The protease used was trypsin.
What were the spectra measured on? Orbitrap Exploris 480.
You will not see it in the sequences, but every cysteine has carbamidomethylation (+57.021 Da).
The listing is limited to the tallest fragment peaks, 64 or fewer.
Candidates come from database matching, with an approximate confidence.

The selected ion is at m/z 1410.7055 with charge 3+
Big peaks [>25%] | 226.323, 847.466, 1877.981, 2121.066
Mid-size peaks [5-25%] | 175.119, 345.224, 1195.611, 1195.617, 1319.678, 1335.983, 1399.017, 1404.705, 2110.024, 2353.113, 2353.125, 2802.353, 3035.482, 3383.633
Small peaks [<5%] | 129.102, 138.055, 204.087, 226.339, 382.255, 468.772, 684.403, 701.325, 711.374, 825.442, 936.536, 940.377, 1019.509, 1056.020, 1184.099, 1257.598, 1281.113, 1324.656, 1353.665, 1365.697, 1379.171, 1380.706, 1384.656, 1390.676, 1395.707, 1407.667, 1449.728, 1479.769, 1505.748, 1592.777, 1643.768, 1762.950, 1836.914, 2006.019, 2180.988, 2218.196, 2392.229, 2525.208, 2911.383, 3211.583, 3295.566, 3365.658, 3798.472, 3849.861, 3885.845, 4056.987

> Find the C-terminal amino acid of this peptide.
Arginine, written R.

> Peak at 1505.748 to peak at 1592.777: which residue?
A residue mass of 87.032, that of serine (S), matches the observed gap of 87.029.

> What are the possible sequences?
KPRPTRAEGSDVANAVLDGADCIMLSGETAKGDYPLEAVR
Certainty: 99%

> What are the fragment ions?
| m/z | ion |
|---|---|
| 175.12 | y1 |
| 345.22 | y3 |
| 382.26 | b3 |
| 468.77 | b8^2 |
| 684.40 | y6 |
| 825.44 | b16^2 |
| 847.47 | y7 |
| 936.54 | b8 |
| 1019.51 | y9 |
| 1195.62 | b11 |
| 1404.71 | prec-H2O^3 |
| 1479.77 | b14 |
| 1505.75 | y14 |
| 1592.78 | y15 |
| 1762.95 | b17 |
| 1836.91 | y17 |
| 1877.98 | b18 |
| 2006.02 | b20 |
| 2110.02 | y19 |
| 2121.07 | b21 |
| 2353.11 | y22 |
| 2525.21 | b24 |
| 2911.38 | b28 |
| 3035.48 | y29 |
| 3211.58 | b31 |
| 3383.63 | b33 |
| 3885.85 | b37 |

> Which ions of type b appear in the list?
b3, b8, b11, b14, b16, b17, b18, b20, b21, b24, b28, b31, b33 and b37.

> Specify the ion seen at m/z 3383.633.
Identity of m/z 3383.633: b33 - the first 33 residues (KPRPTRAEGSDVANAVLDGADCIMLSGETAKGD), charge 1+.

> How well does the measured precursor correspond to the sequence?
Error +2.4 ppm vs. calculated m/z 1410.7021.

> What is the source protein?
Pyruvate kinase PKM (Pkm, P11980), residues 337 to 376 (not unique: other genes encoding it, 3).